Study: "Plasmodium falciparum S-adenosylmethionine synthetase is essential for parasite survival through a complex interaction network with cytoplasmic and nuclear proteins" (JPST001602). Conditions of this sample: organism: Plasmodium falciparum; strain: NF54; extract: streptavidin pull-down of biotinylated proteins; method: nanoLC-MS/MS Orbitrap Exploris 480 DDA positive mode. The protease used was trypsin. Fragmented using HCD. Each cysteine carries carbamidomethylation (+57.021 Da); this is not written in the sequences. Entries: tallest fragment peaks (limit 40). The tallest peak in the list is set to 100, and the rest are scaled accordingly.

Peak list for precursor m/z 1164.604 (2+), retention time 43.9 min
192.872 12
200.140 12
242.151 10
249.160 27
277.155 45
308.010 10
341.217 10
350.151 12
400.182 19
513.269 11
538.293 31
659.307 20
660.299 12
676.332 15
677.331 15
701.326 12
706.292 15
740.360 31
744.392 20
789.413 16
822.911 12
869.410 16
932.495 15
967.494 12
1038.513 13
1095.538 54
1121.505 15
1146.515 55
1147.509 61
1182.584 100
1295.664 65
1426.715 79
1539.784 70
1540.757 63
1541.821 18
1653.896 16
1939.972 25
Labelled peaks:
538.293 y4
740.360 y6
967.494 y8
1038.513 y9
1095.538 y10
1182.584 y11
1295.664 y12
1426.715 y13
1539.784 y14
277.155 b2
676.332 b6
789.413 b7
659.307 b6-NH3
249.160 a2
341.217 int NIL
400.182 int IGDN
Assignment: IYIGDNILMLSGANLSDSYLR (near certain, 99%)
Modifications: none
Elemental formula: C103H166N26O33S
Cleavages seen: 11 of 20
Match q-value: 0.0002
Measured neutral mass: 2327.193 Da
Order not shown by the fragments: I1-Y2, I3-N6, N14-L15, S16-D17, S18-R21